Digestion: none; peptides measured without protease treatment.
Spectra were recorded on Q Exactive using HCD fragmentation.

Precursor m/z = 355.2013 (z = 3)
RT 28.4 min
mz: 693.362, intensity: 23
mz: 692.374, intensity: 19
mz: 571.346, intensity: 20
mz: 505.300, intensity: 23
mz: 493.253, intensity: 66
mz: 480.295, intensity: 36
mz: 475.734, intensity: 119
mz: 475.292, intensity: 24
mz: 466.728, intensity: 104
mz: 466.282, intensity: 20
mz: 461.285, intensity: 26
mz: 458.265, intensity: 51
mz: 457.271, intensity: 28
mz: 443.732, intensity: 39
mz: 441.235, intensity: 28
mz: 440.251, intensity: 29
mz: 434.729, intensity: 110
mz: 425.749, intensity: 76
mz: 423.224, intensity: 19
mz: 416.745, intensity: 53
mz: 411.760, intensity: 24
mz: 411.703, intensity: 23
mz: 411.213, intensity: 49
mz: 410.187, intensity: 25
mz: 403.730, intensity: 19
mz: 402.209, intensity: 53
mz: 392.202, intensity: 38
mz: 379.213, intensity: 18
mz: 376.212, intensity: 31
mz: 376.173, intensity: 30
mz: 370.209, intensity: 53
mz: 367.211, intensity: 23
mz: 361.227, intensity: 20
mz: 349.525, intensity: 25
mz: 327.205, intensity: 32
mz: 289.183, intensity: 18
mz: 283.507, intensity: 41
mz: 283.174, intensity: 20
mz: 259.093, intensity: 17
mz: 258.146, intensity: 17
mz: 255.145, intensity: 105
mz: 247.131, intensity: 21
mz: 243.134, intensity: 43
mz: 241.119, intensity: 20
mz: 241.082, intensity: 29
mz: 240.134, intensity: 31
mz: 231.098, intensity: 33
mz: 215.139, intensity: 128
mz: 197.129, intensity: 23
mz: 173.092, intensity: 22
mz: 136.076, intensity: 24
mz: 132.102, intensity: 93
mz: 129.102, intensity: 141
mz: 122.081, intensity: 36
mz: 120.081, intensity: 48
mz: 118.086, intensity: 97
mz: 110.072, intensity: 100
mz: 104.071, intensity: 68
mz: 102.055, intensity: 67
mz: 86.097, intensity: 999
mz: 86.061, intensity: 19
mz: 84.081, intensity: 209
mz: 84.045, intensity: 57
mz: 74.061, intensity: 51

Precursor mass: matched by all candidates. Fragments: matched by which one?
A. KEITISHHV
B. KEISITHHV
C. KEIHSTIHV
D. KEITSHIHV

Choice B (KEISITHHV). A count of matched b and y ions gives 6 for A, 10 for B, 5 for C and 5 for D.

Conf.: very high, 99%
Fragment ions:
  118.086 y1
  255.145 y2
  392.202 y3
  493.253 y4
  247.131 y4++
  693.362 y6
  403.730 y7++
  258.146 b2
  458.265 b4
  571.346 b5
  240.134 b2-H2O
  241.119 b2-NH3
  440.251 b4-H2O
  441.235 b4-NH3
  349.525 parent-NH3+++
  197.129 int IT-H2O
  215.139 int IT
  243.134 int EI
  376.173 int THH
  74.061 imm T
  84.045 imm E-H2O
  84.081 imm K-NH3
  86.097 imm L/I
  102.055 imm E
  110.072 imm H